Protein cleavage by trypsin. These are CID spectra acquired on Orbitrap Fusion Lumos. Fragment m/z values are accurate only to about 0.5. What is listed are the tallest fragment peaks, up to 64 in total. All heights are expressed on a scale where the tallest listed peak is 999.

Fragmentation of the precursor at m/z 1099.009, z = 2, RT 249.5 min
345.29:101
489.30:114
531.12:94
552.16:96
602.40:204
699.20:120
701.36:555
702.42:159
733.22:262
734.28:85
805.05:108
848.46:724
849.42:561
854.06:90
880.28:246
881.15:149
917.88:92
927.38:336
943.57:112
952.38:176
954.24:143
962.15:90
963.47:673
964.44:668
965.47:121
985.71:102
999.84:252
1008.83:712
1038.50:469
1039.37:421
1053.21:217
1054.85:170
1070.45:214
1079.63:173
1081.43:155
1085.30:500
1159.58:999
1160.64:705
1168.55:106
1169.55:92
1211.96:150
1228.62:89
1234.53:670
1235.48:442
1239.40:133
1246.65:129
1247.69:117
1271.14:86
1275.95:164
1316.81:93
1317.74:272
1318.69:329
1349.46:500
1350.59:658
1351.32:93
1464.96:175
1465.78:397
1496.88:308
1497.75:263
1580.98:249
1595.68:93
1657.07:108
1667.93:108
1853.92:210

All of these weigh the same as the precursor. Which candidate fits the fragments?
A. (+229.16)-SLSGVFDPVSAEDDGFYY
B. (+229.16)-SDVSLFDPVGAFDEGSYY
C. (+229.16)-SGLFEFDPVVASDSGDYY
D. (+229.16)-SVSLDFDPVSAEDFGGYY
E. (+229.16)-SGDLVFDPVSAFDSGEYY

(+229.16)-SGDLVFDPVSAFDSGEYY, option E. Tally of matched b and y ions: 1 for A, 9 for B, 1 for C, 2 for D and 18 for E.

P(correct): 99%
Marked peaks: 345.29 is y2; 489.30 is b3; 531.12 is y4; 602.40 is b4; 701.36 is b5; 702.42 is b5 isotope; 733.22 is y6; 734.28 is y6 isotope; 848.46 is b6; 880.28 is y7; 881.15 is y7 isotope; 963.47 is b7; 1038.50 is y9; 1159.58 is b9; 1160.64 is b9 isotope; 1228.62 is b10-H2O; 1234.53 is y11; 1235.48 is y11 isotope; 1246.65 is b10; 1247.69 is b10 isotope; 1317.74 is b11; 1349.46 is y12; 1595.68 is y14